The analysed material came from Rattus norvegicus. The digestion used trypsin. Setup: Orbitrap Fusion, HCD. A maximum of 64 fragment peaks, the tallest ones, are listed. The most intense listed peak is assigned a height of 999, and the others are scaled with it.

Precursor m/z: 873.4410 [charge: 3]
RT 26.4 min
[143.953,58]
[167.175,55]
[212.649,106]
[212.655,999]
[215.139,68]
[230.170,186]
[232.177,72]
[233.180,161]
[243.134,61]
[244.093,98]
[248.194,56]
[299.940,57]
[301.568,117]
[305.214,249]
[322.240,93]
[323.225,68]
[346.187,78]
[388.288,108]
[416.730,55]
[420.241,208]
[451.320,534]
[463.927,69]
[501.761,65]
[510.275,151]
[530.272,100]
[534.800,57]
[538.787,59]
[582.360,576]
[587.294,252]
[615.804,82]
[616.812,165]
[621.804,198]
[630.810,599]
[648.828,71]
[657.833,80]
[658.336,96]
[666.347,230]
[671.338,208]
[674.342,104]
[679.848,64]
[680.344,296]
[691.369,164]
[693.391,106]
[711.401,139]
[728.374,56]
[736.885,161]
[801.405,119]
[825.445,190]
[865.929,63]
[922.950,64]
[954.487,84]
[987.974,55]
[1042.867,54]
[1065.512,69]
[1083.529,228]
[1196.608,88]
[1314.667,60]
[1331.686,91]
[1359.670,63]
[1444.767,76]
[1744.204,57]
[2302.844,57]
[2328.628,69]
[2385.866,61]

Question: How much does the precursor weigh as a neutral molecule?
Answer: 2617.301 Da [(m/z − 1.00728) × 3].

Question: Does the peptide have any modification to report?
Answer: Reportable modification: yes; a TMTpro tag on the N-terminus, oxidation on M6 and a TMTpro tag on K17.

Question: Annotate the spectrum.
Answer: 451.32 (y1), 582.36 (y2), 711.40 (y3), 825.45 (y4), 954.49 (y5), 1083.53 (y6), 1196.61 (y7), 693.39 (y3-H2O), 305.21 (whole tag)

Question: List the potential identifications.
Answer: [TMTpro]-NRDVEM[Oxidation]GNSVIEENEMK[TMTpro]
Certainty: very high
Other possibilities: -

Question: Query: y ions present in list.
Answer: y1, y2, y3, y4, y5, y6 and y7.

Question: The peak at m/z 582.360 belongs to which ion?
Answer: It is y2 at m/z 582.360: the last 2 residues (MK), charge 1+.

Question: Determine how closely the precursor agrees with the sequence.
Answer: Using the theoretical m/z of 873.4397, one obtains an error of +1.5 ppm.

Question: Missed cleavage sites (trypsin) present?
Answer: The count is 1, after R2.